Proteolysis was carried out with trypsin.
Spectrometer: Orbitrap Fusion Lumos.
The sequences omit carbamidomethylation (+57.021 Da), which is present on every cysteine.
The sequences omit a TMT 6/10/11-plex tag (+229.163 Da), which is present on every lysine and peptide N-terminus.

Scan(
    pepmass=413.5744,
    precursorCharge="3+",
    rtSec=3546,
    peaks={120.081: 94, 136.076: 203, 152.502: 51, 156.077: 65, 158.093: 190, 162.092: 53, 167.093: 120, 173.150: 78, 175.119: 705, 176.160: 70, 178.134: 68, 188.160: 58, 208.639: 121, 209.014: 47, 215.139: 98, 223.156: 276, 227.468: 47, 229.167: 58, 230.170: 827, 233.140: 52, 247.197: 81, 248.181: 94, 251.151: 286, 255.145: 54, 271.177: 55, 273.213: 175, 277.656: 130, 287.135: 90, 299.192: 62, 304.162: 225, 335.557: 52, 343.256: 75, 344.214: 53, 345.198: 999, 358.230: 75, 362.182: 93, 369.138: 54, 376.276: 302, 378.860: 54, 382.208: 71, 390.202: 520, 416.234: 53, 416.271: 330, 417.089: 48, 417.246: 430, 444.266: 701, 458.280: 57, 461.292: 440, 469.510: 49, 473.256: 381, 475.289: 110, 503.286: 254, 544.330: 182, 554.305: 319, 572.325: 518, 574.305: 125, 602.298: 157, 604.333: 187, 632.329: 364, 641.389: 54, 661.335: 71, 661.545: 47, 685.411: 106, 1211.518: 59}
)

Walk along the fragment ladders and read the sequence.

The uncharged mass of the precursor at m/z 413.5744 (3+) is 1237.701 Da.

From the C-terminus, the y series, with water plus one proton (19.018) as its origin:
y1 175.119: +156.101 = R
y2 304.162: +129.043 = E
y3 417.246: +113.084 = L/I
y4 554.305: +137.059 = H
Subtract the last y ion from the whole peptide (MH+): 684.40 = an unresolved gap

In the b series, reading runs from the N-terminus and begins at a proton (1.007):
b1 345.198: +344.191 = D with the terminal +229.16
b2 444.266: +99.068 = V
b3 572.325: +128.059 = Q
b4 685.411: +113.086 = L/I

Peptide matched to the spectrum: DVQLHLER, computed mass 1237.698 Da. The mass differences alone cannot distinguish L from I.

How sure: 99%
Fragment assignments: 175.12 (y1) | 304.16 (y2) | 417.25 (y3) | 554.31 (y4) | 277.66 (y4^2) | 345.20 (b1) | 444.27 (b2) | 572.33 (b3) | 685.41 (b4) | 158.09 (y1-NH3) | 287.14 (y2-NH3) | 416.27 (a2) | 544.33 (a3) | 223.16 (internal-LH-CO) | 251.15 (internal-LH) | 230.17 (intact tag)